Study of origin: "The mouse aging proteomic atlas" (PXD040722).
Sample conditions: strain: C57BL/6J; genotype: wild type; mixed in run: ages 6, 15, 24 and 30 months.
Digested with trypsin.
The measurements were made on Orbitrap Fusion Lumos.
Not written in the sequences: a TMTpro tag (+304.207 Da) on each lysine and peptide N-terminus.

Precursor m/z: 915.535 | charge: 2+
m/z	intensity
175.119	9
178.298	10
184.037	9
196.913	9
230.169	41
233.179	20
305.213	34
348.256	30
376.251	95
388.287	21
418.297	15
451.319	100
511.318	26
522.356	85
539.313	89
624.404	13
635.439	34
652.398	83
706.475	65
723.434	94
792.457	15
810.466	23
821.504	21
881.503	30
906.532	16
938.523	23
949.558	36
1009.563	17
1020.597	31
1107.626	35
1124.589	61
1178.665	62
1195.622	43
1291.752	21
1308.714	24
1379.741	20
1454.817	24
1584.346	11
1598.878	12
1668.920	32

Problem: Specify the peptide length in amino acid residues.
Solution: It has 13 residues.

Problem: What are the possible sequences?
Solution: AYIASAGADALAK
Match confidence: high, 99%

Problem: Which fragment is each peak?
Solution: whole tag 305.213 | a1 348.256 | b1 376.251 | y1 451.319 | a2 511.318 | y2 522.356 | b2 539.313 | a3 624.404 | y3 635.439 | b3 652.398 | y4 706.475 | b4 723.434 | b5-H2O 792.457 | b5 810.466 | y5 821.504 | b6 881.503 | parent-H2O(2+) 906.532 | b7 938.523 | y7 949.558 | b8 1009.563 | y8 1020.597 | y9 1107.626 | b9 1124.589 | y10 1178.665 | b10 1195.622 | y11 1291.752 | b11 1308.714 | b12 1379.741 | y12 1454.817

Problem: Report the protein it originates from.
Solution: Striatin-3 (Strn3, Q9ERG2), residues 781 to 793.